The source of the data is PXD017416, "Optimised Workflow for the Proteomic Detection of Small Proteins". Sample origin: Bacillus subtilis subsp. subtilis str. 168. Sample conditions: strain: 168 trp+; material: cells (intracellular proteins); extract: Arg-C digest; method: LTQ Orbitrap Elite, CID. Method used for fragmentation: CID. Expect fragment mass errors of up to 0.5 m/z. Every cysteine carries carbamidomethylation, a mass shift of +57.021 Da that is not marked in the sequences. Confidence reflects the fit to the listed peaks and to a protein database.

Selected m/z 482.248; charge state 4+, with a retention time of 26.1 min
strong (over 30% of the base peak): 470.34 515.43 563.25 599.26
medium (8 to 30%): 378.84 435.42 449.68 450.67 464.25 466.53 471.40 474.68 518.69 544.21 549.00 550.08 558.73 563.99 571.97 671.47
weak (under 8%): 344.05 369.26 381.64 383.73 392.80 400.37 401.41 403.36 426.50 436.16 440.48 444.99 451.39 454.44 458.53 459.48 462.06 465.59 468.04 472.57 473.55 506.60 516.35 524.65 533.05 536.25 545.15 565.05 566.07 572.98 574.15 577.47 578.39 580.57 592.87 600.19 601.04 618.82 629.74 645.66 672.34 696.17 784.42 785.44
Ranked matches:
1. M(ox)MEKTFIMVKPDGVQR	moderate
2. MM(ox)EKTFIMVKPDGVQR	very low
Protein match: Nucleoside diphosphate kinase (ndk, P31103) | Precursor neutral mass: 1924.963 Da
Ion assignments for the leading candidate:
- 449.68: y8++ or b7++
- 515.43: y9++
- 536.25: b4+
- 571.97: y10++
- 671.47: y6+
- 672.34: y6+ iso1
- 784.42: b6+